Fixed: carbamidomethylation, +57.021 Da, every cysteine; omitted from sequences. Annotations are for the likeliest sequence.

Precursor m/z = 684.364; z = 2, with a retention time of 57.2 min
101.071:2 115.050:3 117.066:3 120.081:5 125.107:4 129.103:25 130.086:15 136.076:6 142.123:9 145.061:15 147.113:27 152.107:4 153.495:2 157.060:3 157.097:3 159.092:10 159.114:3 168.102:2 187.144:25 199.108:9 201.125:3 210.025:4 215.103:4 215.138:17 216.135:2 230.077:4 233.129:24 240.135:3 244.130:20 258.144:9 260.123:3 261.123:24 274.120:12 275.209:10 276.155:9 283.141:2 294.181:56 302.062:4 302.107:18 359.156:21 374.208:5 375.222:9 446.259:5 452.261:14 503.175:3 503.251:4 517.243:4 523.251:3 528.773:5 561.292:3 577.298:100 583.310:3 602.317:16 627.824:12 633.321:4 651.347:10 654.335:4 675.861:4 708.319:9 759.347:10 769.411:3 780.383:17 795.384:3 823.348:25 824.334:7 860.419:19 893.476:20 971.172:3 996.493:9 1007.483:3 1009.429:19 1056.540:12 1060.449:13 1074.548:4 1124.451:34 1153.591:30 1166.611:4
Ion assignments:
ion	m/z
y(1) +K	147.113
y(2) +F	294.181
y(4) +ND	523.251
y(5) +K	651.347
y(6) +E	780.383
y(7) +L	893.476
y(8) +Y	1056.540
y(8)++	528.773
y(9) +P	1153.591
y(9)++	577.298
y(10)++ +T	627.824
b(2) +LT	215.138
b(9)	1074.548
y(1)-H2O	129.103
y(1)-NH3	130.086
a(2)	187.144
internal-TP	199.108
internal-ND	230.077
internal-PY-CO	233.129
internal-EK-H2O	240.135
internal-EK	258.144
internal-PY	261.123
internal-PYL	374.208
internal-PYLE	503.251
imm F	120.081
imm Y	136.076
Interpretation: LTPYLEKNDFK (99%)
Backbone bonds with an ion: 9 of 10; Measured neutral mass: 1366.713 Da

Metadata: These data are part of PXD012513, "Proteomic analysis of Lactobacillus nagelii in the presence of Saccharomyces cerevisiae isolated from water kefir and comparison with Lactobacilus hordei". Conditions of this sample: organism: Liquorilactobacillus hordei; strain: TMW 1.1822; material: whole culture cells; treatment: none (single culture); time: 10 hour; medium: water kefir medium. Protein digestion was performed with trypsin. MS instrument: Q Exactive HF | fragmentation: HCD.